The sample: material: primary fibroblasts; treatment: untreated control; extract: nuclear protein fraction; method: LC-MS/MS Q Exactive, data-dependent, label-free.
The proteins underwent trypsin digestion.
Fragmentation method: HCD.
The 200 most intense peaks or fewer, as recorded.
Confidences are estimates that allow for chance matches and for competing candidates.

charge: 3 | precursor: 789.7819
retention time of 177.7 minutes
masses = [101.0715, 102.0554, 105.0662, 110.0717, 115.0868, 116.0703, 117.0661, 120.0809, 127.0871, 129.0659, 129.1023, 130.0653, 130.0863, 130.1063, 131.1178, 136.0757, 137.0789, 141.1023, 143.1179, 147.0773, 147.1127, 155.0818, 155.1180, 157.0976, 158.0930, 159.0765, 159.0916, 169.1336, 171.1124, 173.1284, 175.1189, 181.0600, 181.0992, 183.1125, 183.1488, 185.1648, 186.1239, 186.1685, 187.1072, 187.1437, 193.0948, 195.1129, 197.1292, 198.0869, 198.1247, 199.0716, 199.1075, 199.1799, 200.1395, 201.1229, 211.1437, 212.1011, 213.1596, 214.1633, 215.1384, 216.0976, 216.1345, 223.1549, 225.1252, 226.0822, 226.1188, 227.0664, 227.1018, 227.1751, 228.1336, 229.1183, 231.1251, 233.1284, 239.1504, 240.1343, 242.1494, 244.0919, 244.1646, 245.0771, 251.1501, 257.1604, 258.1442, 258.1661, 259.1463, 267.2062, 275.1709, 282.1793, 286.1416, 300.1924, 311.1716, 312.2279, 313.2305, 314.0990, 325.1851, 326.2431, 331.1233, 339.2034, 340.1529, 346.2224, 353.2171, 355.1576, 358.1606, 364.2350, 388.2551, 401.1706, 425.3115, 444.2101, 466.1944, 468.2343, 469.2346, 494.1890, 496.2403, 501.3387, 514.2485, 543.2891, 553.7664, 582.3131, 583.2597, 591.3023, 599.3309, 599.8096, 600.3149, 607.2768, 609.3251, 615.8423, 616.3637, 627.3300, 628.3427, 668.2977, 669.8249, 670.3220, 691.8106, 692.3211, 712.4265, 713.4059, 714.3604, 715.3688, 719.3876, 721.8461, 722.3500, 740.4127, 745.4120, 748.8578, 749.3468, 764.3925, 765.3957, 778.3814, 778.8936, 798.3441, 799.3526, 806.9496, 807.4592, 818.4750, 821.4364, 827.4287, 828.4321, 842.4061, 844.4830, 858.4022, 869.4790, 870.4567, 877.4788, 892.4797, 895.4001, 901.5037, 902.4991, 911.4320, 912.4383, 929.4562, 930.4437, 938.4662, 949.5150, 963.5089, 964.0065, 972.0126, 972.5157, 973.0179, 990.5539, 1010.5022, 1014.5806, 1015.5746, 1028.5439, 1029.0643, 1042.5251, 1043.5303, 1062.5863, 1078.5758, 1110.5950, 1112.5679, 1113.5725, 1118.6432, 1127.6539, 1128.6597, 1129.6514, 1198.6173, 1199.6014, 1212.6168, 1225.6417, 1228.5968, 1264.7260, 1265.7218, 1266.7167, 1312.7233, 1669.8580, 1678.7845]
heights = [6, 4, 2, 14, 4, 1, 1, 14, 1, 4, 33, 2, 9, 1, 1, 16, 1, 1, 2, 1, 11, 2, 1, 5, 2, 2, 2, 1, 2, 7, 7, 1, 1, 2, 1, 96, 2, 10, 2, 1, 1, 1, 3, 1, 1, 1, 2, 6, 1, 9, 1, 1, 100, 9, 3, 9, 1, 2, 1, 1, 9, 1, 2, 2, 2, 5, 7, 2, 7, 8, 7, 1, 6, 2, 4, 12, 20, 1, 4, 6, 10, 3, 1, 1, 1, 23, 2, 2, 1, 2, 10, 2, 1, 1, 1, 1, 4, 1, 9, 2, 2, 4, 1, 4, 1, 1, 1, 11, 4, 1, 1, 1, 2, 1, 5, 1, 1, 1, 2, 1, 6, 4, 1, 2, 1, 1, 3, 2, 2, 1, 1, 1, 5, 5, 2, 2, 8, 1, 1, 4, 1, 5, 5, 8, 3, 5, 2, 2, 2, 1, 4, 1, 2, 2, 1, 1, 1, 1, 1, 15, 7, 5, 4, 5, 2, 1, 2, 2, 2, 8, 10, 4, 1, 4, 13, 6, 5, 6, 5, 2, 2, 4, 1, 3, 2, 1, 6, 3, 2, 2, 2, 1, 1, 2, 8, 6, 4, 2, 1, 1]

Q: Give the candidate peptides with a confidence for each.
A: VLVLSQDYGKHLLGVEDLLQK
Reliability: 99%
Not ruled out: none

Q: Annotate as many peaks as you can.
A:
mz,ion
101.0715,immonium Q
102.0554,immonium E
110.0717,immonium H
129.1023,y1-18
130.0863,y1-17
130.1063,y1-18 isotope
136.0757,immonium Y
137.0789,immonium Y isotope
143.1179,LG-28 internal
147.1127,y1
157.0976,GV internal
171.1124,LG internal
173.1284,LS-28 internal
183.1125,LS-18 internal
185.1648,a2
186.1239,GK internal
186.1685,a2 isotope
198.0869,SQ-18 internal
199.1799,LL-28 internal
201.1229,LS internal
213.1596,b2
214.1633,b2 isotope
216.0976,SQ internal
223.1549,HL-28 internal
227.0664,ED-18 internal
227.1751,LL internal
229.1183,VE internal
242.1494,LQ internal
244.0919,QD internal
245.0771,ED internal
251.1501,HL internal
257.1604,y2-18
258.1442,y2-17
258.1661,y2-18 isotope
259.1463,y2-17 isotope
275.1709,y2
282.1793,VLS-18 internal
286.1416,GVE internal
300.1924,VLS internal
312.2279,b3
313.2305,b3 isotope
326.2431,LVL internal
331.1233,SQD internal
340.1529,EDL-18 internal
358.1606,EDL internal
364.2350,HLL internal
388.2551,y3
425.3115,b4
444.2101,LSQD internal
494.1890,SQDY internal
501.3387,y4
616.3637,y5
745.4120,y6
806.9496,y14^2+
844.4830,y7
901.5037,y8
902.4991,y8 isotope
963.5089,y17-17^2+
964.0065,y17-17^2+ isotope
972.0126,y17^2+
972.5157,y17^2+ isotope
973.0179,y17^2+ 2nd isotope
1014.5806,y9
1264.7260,y11
1265.7218,y11 isotope
1266.7167,y11 2nd isotope

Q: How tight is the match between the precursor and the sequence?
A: The theoretical m/z is 789.7809, which gives an error of +1.2 ppm.

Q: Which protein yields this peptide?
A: Spectrin beta chain, non-erythrocytic 1 (SPTBN1, Q01082), residues 549 to 569.